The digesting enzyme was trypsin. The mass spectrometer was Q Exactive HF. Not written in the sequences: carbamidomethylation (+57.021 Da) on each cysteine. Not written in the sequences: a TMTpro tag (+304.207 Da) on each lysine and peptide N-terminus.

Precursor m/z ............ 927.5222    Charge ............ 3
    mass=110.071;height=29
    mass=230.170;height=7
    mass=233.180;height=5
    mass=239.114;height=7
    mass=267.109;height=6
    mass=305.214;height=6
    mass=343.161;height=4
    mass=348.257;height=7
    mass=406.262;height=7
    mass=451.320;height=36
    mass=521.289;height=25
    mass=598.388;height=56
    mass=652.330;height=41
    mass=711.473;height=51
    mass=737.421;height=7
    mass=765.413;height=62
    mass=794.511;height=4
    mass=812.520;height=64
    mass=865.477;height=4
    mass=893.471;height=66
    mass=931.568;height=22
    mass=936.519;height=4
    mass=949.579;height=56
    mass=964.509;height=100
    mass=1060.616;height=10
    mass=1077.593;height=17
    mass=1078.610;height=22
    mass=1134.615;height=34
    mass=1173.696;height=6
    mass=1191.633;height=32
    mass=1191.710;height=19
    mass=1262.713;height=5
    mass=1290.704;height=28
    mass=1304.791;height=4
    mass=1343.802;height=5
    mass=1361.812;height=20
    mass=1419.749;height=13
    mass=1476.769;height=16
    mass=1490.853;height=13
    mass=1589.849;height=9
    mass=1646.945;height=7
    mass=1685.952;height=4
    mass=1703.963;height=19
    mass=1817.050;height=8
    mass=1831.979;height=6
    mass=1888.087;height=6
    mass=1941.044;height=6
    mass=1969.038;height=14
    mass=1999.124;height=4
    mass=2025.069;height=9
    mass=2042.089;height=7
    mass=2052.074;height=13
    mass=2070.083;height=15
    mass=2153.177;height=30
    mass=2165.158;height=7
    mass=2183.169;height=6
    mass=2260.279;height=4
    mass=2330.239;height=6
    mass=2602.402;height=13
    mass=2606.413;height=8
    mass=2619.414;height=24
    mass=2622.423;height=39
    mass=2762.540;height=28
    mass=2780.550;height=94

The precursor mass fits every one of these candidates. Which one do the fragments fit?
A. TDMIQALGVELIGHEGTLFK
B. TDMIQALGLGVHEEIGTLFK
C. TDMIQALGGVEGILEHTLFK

C - TDMIQALGGVEGILEHTLFK. For the b and y ions, the match counts are 21 for A, 21 for B and 32 for C.

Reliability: firm, 99%
What each peak is: immonium H = 110.07, int(HT) = 239.11, int(EH) = 267.11, whole tag = 305.21, int(GGVE) = 343.16, b1 = 406.26, y1 = 451.32, b2 = 521.29, y2 = 598.39, b3 = 652.33, y3 = 711.47, y10-NH3++ = 737.42, b4 = 765.41, y4-H2O = 794.51, y4 = 812.52, a5 = 865.48, b5 = 893.47, y5-H2O = 931.57, a6 = 936.52, y5 = 949.58, b6 = 964.51, y6-H2O = 1060.62, b7 = 1077.59, b8 = 1134.62, y7-H2O = 1173.70, b9 = 1191.63, y7 = 1191.71, a10 = 1262.71, b10 = 1290.70, y8 = 1304.79, y9-H2O = 1343.80, y9 = 1361.81, b11 = 1419.75, b12 = 1476.77, y10 = 1490.85, b13 = 1589.85, y12 = 1646.95, y13-H2O = 1685.95, y13 = 1703.96, y14 = 1817.05, b15 = 1831.98, y15 = 1888.09, a16 = 1941.04, b16 = 1969.04, y16-NH3 = 1999.12, a17 = 2042.09, b17-H2O = 2052.07, b17 = 2070.08, b18-H2O = 2165.16, b18 = 2183.17, y18 = 2260.28, b19 = 2330.24, precursor = 2780.55